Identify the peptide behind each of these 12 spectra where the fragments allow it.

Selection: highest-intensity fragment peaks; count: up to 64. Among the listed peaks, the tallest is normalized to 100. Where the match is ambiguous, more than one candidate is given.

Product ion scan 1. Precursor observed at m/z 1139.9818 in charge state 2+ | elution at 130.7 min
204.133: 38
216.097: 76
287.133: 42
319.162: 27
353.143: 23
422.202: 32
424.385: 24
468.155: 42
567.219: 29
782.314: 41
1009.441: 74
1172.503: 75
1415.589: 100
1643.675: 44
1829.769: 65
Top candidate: TGGAYGEDLGADYNLSQVC(+45.99)DGK (very high)
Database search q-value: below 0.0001 | Residues the ladder does not order: T1-G3, G6-L9, G10-D12, N14-L15, S16-Q17, G21-K22
Explained peaks:
- y2, 204.133
- b3, 216.097
- b4, 287.133
- y3, 319.162
- y4, 468.155
- y5, 567.219
- y7, 782.314
- y9, 1009.441
- y10, 1172.503
- y13, 1415.589
- y17, 1829.769

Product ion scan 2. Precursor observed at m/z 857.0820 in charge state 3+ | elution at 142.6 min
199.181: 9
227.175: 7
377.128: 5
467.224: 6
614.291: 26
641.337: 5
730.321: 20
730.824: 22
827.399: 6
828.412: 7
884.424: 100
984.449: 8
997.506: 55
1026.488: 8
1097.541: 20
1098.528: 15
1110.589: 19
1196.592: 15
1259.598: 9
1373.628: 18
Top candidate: LINYHQEQAVNC(+45.99)LLGNVFYER (very high)
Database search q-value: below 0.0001 | Residues the ladder does not order: N3-H5, Q6-Q8, N16-V17, Y19-R21
Explained peaks:
- a2, 199.181
- b2, 227.175
- int. NC(+45.99)L, 377.128
- y3, 467.224
- y4, 614.291
- b5, 641.337
- b12(2+), 730.321
- b12(2+) iso1, 730.824
- y6, 827.399
- y7, 884.424
- y8, 997.506
- b8, 1026.488
- b9, 1097.541
- y9, 1110.589
- b10, 1196.592
- y10, 1259.598
- y11, 1373.628

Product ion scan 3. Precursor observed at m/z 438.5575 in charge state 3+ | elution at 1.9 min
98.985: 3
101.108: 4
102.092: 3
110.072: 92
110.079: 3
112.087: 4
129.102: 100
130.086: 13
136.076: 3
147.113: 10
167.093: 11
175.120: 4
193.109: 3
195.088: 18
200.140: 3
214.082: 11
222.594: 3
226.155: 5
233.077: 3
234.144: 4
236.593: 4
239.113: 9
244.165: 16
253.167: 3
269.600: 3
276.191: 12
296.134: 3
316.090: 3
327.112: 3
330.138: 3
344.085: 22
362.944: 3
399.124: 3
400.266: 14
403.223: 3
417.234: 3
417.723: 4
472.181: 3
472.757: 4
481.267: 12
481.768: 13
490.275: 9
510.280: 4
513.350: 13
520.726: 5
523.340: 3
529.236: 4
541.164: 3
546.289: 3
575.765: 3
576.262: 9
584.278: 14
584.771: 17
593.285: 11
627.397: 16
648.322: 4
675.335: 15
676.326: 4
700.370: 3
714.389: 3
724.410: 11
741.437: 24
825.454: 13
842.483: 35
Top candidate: KC(+45.99)GHTNNLRPK (very high)
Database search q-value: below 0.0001 | Residues the ladder does not order: C2-G3
Explained peaks:
- a1, 101.108
- immonium H, 110.072
- immonium R-NH3, 112.087
- y1-H2O, 129.102
- y1-NH3, 130.086
- y1, 147.113
- int. GH-CO, 167.093
- int. GH, 195.088
- y2-H2O, 226.155
- b4(2+), 236.593
- int. HT, 239.113
- y2, 244.165
- int. GHT, 296.134
- int. TNN, 330.138
- int. C(+45.99)GH, 344.085
- y3, 400.266
- b4, 472.181
- y8-H2O(2+), 481.267
- y8-H2O(2+) iso1, 481.768
- y8(2+), 490.275
- y4, 513.350
- b10-NH3(2+), 575.765
- b10(2+), 584.278
- y10-NH3(2+), 584.771
- y10(2+), 593.285
- y5, 627.397
- y6-NH3, 724.410
- y6, 741.437
- y7-NH3, 825.454
- y7, 842.483

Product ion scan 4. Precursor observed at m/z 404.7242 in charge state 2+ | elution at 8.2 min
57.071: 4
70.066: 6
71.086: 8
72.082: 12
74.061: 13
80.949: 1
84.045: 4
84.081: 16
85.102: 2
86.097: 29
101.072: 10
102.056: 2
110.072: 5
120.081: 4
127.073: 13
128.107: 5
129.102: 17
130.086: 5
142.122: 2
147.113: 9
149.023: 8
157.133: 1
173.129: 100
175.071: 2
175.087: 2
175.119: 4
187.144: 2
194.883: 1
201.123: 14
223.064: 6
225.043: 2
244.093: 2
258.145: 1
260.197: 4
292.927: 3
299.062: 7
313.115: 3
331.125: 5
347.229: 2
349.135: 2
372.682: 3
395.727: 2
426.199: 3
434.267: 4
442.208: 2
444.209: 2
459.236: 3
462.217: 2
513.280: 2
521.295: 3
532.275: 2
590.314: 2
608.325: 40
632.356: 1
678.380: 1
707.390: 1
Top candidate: TVSSSSLK (very high)
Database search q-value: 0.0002 | Residues the ladder does not order: none
Explained peaks:
- immonium V, 72.082
- a1, 74.061
- immonium K-NH3, 84.081
- immonium L/I, 86.097
- y1-H2O, 129.102
- y1-NH3, 130.086
- y1, 147.113
- a2, 173.129
- int. SS, 175.071
- b2, 201.123
- y2, 260.197
- y3, 347.229
- int. SSSS, 349.135
- b5-H2O, 444.209
- b5, 462.217
- y5, 521.295
- y6-H2O, 590.314
- y6, 608.325
- y7, 707.390

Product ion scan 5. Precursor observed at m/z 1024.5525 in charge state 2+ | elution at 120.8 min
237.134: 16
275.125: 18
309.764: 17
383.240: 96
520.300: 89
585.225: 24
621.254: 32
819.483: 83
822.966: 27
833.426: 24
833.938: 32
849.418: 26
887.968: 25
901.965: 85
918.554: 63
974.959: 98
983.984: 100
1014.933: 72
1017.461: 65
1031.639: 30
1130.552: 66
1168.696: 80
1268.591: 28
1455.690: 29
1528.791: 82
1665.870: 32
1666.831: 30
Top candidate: STSESFIQHIVSLVHHVK (high)
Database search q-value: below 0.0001 | Residues the ladder does not order: S1-Q8, S12-V14, V17-K18
Explained peaks:
- int. VH, 237.134
- int. HH, 275.125
- y3, 383.240
- y4, 520.300
- b6-H2O, 621.254
- y7, 819.483
- b15(2+), 833.426
- b16(2+), 901.965
- y8, 918.554
- b9, 1017.461
- y9, 1031.639
- b10, 1130.552
- y10, 1168.696
- b14, 1528.791
- b15, 1665.870

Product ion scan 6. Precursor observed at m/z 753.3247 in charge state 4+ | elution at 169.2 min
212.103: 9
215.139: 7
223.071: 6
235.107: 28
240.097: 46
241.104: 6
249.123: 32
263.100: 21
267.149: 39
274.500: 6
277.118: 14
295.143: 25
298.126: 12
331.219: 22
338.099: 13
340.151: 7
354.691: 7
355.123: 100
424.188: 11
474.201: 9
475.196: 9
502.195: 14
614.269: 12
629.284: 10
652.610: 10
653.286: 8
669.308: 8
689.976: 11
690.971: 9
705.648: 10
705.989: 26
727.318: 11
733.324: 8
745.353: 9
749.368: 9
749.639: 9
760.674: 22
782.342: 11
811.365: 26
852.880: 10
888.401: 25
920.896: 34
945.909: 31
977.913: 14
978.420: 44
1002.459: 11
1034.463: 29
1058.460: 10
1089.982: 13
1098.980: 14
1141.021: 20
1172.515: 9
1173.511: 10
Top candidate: EQDFFFELDAM(+15.99)DHLQSFIADC(+45.99)DRR (high)
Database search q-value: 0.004 | Residues the ladder does not order: E1-F5, D9-M11, D12-D20, C21-D22
Explained peaks:
- b2-H2O, 240.097
- y4(2+), 298.126
- y2, 331.219
- b3-H2O, 355.123
- int. FFE, 424.188
- b4-H2O, 502.195
- y17(3+), 689.976
- y13(2+), 811.365
- y16(2+), 977.913
- y17-CH4SO(2+), 1002.459
- y17(2+), 1034.463
- y18-H2O(2+), 1089.982
- y18(2+), 1098.980
- y19(2+), 1172.515

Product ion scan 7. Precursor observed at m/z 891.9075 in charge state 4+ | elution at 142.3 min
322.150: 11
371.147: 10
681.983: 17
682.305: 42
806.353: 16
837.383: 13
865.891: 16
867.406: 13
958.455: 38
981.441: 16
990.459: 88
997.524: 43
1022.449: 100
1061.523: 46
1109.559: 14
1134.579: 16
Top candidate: EC(+45.99)PLFGLSGINASSVPTDGSGPSM(+15.99)HPSELIAEM(+15.99)R (low)
Explained peaks:
- y2, 322.150
- y19(3+), 681.983
- b7, 806.353
- y15(2+), 837.383
- y16(2+), 865.891
- y19-CH4SO(2+), 990.459
- y9-CH4SO, 997.524
- y19(2+), 1022.449
- y9, 1061.523
- y10-CH4SO, 1134.579

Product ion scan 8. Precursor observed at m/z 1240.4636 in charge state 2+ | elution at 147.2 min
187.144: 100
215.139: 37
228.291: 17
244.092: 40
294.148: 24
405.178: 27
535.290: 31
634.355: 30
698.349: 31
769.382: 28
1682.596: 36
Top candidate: TIDQFEYDGC(+45.99)DNC(+45.99)DAYLQM(+15.99)K (high)
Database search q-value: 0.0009 | Residues the ladder does not order: T1-I2, D3-D14, L17-Q18, M19-K20
Explained peaks:
- a2, 187.144
- b2, 215.139
- int. DQ, 244.092
- y2, 294.148
- y3-NH3, 405.178
- y4, 535.290
- y5-CH4SO, 634.355
- y5, 698.349
- y6, 769.382
- y14-CH4SO, 1682.596

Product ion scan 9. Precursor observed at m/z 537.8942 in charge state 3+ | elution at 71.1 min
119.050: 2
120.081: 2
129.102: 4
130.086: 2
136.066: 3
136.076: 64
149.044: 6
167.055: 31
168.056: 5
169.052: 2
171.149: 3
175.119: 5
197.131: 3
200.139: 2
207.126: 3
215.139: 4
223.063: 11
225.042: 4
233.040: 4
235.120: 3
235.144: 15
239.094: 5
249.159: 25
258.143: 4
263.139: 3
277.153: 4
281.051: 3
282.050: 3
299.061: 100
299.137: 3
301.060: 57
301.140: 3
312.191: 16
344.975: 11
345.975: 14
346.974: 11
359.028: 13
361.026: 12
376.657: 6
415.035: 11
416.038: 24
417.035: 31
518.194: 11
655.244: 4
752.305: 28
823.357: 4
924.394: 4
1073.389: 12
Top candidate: LYYVC(+45.99)TAPHC(+45.99)GHR (very high)
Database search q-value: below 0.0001 | Residues the ladder does not order: L1-Y2, Y3-V4, C10-H12
Explained peaks:
- immonium Y, 136.076
- y1, 175.119
- a2, 249.159
- b2, 277.153
- y6(2+), 376.657
- y4, 518.194
- y5, 655.244
- y6, 752.305
- y7, 823.357
- y8, 924.394
- y9, 1073.389

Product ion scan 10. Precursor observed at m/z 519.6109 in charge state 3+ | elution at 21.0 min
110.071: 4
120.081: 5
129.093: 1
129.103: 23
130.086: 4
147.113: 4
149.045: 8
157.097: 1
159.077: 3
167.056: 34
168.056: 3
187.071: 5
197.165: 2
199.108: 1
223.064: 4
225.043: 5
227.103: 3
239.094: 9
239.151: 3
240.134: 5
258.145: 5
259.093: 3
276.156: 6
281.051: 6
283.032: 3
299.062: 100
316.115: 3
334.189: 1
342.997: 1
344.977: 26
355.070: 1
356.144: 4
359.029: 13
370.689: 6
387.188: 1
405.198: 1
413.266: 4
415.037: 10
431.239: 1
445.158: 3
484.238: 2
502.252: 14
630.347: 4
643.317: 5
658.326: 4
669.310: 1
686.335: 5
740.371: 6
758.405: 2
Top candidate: KIGEEEIQKPEEK (high)
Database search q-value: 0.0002 | Residues the ladder does not order: K1-I2, G3-E6
Explained peaks:
- y1-H2O, 129.103
- y1-NH3, 130.086
- y1, 147.113
- y2-H2O, 258.145
- y2, 276.156
- y3-H2O, 387.188
- y3, 405.198
- y4-H2O, 484.238
- y4, 502.252
- y5, 630.347
- y11(2+), 658.326
- b6-NH3, 669.310
- b6, 686.335
- y6, 758.405

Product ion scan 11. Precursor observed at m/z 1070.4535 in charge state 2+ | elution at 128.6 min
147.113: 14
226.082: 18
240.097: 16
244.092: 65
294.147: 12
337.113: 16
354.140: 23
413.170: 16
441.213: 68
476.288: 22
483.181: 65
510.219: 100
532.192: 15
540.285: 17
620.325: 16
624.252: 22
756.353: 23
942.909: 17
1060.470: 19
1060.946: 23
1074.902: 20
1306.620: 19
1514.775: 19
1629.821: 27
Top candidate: (-17.03)-QQNESAEDEQELSEVFM(+15.99)K (high)
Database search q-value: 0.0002 | Residues the ladder does not order: Q1-Q2, S5-L12, S13-E14
Explained peaks:
- y1, 147.113
- b2, 240.097
- y2, 294.147
- b3-NH3, 337.113
- b3, 354.140
- y3, 441.213
- y4-CH4SO, 476.288
- b4, 483.181
- y4, 540.285
- y6, 756.353
- y11-CH4SO, 1306.620

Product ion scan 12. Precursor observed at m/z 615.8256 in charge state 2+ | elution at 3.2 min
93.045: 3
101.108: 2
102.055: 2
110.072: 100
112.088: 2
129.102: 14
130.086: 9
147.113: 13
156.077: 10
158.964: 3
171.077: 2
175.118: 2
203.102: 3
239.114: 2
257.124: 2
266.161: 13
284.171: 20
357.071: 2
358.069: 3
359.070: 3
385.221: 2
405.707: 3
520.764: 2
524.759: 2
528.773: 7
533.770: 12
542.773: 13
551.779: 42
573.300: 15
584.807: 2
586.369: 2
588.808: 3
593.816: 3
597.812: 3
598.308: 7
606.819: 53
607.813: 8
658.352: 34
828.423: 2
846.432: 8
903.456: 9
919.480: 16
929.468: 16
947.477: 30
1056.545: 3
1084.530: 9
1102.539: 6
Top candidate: RVSSLDTSTHK (high)
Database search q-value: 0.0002 | Residues the ladder does not order: R1-D6, T7-S8
Explained peaks:
- immonium K, 101.108
- immonium H, 110.072
- immonium R-NH3, 112.088
- y1-H2O, 129.102
- y1-NH3, 130.086
- y1, 147.113
- int. TH, 239.114
- y2-H2O, 266.161
- y2, 284.171
- y3, 385.221
- y10-H2O(2+), 528.773
- b10-H2O(2+), 533.770
- b10(2+), 542.773
- y5, 573.300
- parent-H2O(2+), 606.819
- b6, 658.352
- b8-H2O, 828.423
- b8, 846.432
- a9, 919.480
- b9-H2O, 929.468
- b9, 947.477
- a10, 1056.545
- b10, 1084.530

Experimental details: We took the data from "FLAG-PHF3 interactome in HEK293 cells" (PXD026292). The analysed material came from Homo sapiens. For digestion, trypsin was used. Instrument used: Q Exactive. Fragmentation used: HCD.